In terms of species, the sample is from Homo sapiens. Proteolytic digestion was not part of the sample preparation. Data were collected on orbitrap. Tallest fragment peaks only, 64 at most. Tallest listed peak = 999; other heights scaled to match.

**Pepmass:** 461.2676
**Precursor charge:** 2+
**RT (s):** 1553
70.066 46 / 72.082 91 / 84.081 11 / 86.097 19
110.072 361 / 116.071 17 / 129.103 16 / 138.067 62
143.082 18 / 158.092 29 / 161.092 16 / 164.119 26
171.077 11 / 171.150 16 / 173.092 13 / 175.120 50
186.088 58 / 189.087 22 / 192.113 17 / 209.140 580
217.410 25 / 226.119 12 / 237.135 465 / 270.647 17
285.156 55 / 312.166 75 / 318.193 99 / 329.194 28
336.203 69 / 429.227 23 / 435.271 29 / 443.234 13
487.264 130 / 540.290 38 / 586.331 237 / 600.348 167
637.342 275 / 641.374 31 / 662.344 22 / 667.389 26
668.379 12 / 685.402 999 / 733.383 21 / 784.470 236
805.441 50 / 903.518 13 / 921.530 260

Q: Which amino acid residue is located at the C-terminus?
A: Arginine, R.

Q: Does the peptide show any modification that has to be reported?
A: No, none.

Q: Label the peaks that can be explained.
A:
m/z 175.120: y(1) +R
m/z 329.194: y(3) +PG
m/z 487.264: y(5) +GT
m/z 586.331: y(6) +V
m/z 685.402: y(7) +V
m/z 784.470: y(8) +V
m/z 237.135: b(2) +HV
m/z 336.203: b(3) +V
m/z 435.271: b(4) +V
m/z 158.092: y(1)-NH3
m/z 312.166: y(3)-NH3
m/z 285.156: y(6)-NH3 2+
m/z 667.389: y(7)-H2O
m/z 668.379: y(7)-NH3
m/z 318.193: b(3)-H2O
m/z 209.140: a(2)
m/z 921.530: parent
m/z 70.066: imm(P)
m/z 72.082: imm(V)
m/z 110.072: imm(H)

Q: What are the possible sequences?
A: {"HVVVGTPGR": 0.99}

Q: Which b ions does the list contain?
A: b2, b3 and b4.